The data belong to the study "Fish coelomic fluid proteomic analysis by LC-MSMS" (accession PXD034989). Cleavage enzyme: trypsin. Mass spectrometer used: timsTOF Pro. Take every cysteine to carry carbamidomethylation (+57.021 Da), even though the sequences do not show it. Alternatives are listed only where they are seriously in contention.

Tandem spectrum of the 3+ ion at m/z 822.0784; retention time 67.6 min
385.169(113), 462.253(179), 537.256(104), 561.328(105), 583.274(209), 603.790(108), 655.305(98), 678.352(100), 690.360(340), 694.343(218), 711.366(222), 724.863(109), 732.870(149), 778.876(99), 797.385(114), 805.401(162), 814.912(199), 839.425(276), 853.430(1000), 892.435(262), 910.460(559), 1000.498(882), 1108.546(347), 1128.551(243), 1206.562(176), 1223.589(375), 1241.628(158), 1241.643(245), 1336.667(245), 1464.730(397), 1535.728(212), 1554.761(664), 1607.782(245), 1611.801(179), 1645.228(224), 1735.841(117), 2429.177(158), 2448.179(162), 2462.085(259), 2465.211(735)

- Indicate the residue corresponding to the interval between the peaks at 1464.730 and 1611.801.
  The gap amounts to 147.071; the matching residue is phenylalanine (F) at residue mass 147.068.

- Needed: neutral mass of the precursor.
  It comes to 2463.213 Da, via (m/z − 1.00728) × 3.

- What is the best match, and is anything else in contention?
    QKPEEVQAPTDLQFYEVTDVK, 99%

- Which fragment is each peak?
  m/z 385.169: int(APTD)
m/z 462.253: y4
m/z 561.328: y5
m/z 583.274: int(PEEVQ)
m/z 603.790: b11-NH3^2
m/z 690.360: y6
m/z 694.343: b6-NH3
m/z 711.366: b6
m/z 732.870: b13^2
m/z 839.425: b7
m/z 853.430: y7
m/z 910.460: b8
m/z 1000.498: y8
m/z 1128.551: y9
m/z 1206.562: b11-NH3
m/z 1223.589: b11
m/z 1241.643: y10
m/z 1336.667: b12
m/z 1464.730: b13
m/z 1554.761: y13
m/z 1607.782: y14-H2O
m/z 1611.801: b14
m/z 1735.841: y15-H2O

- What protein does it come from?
  Fibronectin (A0A8C1RJK7, Cyprinus carpio), residues 901 to 921; number of other genes with the same peptide: 14.

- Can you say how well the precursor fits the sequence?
  m/z (calc) = 822.0796; error = -1.4 ppm.

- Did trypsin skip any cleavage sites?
  The peptide contains none.

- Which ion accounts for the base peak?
  The annotation at m/z 853.430 is y7, which stands for the last 7 residues (YEVTDVK), charge 1+.